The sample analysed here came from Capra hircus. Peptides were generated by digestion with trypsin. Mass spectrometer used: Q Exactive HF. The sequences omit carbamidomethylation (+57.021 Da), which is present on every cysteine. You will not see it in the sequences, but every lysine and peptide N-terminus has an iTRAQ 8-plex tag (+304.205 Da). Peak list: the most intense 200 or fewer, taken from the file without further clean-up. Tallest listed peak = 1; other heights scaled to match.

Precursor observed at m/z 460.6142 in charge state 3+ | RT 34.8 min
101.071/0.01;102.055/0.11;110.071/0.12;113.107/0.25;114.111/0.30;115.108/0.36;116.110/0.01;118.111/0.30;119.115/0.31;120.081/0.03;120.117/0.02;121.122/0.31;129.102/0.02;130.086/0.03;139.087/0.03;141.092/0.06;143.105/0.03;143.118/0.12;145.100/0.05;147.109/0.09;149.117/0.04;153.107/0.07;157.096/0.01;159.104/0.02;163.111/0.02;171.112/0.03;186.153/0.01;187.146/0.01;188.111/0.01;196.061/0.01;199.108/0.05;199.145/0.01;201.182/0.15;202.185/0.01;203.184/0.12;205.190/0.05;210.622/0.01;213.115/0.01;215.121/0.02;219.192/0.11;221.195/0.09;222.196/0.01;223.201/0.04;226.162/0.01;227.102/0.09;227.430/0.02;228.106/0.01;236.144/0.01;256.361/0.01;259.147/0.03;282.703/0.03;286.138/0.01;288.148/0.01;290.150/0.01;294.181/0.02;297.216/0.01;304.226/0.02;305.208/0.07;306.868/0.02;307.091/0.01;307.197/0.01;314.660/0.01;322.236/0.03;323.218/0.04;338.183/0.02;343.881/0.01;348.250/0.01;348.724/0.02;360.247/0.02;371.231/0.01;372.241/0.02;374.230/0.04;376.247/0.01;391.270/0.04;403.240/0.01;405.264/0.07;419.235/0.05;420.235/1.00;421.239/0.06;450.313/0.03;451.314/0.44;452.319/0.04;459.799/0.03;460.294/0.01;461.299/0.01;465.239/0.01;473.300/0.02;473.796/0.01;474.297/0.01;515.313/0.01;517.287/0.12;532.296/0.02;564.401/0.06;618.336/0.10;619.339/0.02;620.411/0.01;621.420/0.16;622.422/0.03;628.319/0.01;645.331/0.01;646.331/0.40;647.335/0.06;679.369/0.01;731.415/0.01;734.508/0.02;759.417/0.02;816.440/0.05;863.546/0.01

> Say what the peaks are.
- 451.314: y1
- 226.162: y1++
- 564.401: y2
- 282.703: y2++
- 621.420: y3
- 734.508: y4
- 863.546: y5
- 420.235: b1
- 517.287: b2
- 646.331: b3
- 759.417: b4
- 816.440: b5
- 628.319: b3-H2O
- 618.336: a3
- 731.415: a4
- 143.118: LG-CO internal
- 171.112: LG internal
- 199.108: PE-CO internal
- 227.102: PE internal
- 102.055: E immonium
- 305.208: tag ion
- 113.107: reporter ion
- 114.111: reporter ion
- 115.108: reporter ion
- 116.110: reporter ion
- 118.111: reporter ion
- 119.115: reporter ion
- 120.117: reporter ion
- 121.122: reporter ion
- 228.106: PE internal iso1
- 421.239: b1 iso1
- 452.319: y1 iso1
- 619.339: a3 iso1
- 622.422: y3 iso1
- 647.335: b3 iso1

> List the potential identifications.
{"DPELGLK": "99%"}

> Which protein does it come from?
Elongation factor Tu, mitochondrial (A0A8C2Y0N9), residues 228 to 234; number of other genes with the same peptide: 1.

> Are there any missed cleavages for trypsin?
No, none.

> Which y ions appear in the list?
y1, y2, y3, y4 and y5.

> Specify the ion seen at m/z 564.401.
The annotation at m/z 564.401 is y2, which stands for the last 2 residues (LK), charge 1+.